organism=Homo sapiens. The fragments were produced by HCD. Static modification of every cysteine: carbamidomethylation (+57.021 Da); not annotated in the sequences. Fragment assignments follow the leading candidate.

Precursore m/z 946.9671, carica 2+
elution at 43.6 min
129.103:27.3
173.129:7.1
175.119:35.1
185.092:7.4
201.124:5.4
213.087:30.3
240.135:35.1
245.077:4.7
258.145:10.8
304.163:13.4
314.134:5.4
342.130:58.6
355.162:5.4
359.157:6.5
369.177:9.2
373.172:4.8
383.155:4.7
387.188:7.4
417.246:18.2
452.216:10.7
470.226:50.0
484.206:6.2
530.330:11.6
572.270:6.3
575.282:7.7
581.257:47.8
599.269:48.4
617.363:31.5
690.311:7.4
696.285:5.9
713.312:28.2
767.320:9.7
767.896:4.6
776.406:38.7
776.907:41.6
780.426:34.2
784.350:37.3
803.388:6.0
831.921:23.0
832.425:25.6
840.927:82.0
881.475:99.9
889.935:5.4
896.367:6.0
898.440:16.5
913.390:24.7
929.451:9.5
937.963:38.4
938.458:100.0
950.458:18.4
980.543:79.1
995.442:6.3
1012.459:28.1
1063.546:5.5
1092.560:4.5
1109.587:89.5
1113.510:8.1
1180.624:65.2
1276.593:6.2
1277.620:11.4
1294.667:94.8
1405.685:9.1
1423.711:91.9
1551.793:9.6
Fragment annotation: 173.13 is internal-VT-28; 175.12 is y1; 185.09 is a2; 201.12 is internal-VT; 213.09 is b2; 240.14 is internal-EK-18; 245.08 is internal-DE; 258.15 is internal-EK; 304.16 is y2; 314.13 is a3; 342.13 is b3; 355.16 is internal-DEK-18; 369.18 is internal-EKE-18; 373.17 is internal-DEK; 387.19 is internal-EKE; 417.25 is y3; 452.22 is b4-18; 470.23 is b4; 530.33 is y4; 581.26 is b5-18; 599.27 is b5; 617.36 is y5; 696.29 is b6-17; 713.31 is b6; 767.32 is b7-17; 767.90 is y13-17^2+; 776.41 is y13^2+; 776.91 is y13^2+ 13C; 780.43 is y6; 784.35 is b7; 831.92 is y14-18^2+; 832.43 is y14-18^2+ 13C; 840.93 is y14^2+; 881.48 is y7; 889.94 is y15-17^2+; 896.37 is b8-17; 898.44 is y15^2+; 913.39 is b8; 937.96 is precursor-18^2+; 938.46 is precursor-17^2+; 980.54 is y8; 995.44 is b9-17; 1012.46 is b9; 1092.56 is y9-17; 1109.59 is y9; 1113.51 is b10; 1180.62 is y10; 1294.67 is y11; 1423.71 is y12; 1551.79 is y13
Rank 1: PDEKENAEVTYSLLER [almost certain]
Modifications: none; Share of listed intensity explained: 92%; Bonds covered: 15 of 15; Protein: Protocadherin alpha-C2 (PCDHAC2, Q9Y5I4); Location: 496-511; Order not fixed by the main ion series: none